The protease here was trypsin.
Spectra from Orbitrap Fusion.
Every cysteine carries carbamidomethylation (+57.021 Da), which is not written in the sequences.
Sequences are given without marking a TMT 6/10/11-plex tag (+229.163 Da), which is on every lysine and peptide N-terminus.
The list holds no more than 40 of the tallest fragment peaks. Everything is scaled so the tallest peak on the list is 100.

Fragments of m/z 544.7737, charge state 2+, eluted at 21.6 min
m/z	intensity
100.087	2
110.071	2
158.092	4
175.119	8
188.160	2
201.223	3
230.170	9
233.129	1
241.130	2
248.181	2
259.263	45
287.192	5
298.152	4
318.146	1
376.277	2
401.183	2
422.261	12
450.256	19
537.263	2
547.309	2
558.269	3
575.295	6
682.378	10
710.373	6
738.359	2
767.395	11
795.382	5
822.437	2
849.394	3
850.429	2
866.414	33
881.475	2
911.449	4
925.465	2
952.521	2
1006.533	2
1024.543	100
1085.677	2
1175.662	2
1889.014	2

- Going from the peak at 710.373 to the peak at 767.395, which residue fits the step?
  The peaks are 57.022 apart, matching glycine (G) with residue mass 57.021.

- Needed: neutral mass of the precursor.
  1087.533 Da = 2 × (m/z − 1.00728).

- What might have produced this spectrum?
  GYPYGM[+15.9949]R (confident)

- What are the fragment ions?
  y1 175.119
b1 287.192
b2 450.256
b3 547.309
b4 710.373
b5 767.395
y1-17 158.092
y5-64 575.295
y6-64 738.359
b6-64 850.429
a2 422.261
a4 682.378
internal-PYG 318.146
tag ion 230.170

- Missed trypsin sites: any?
  Missed cleavages: none.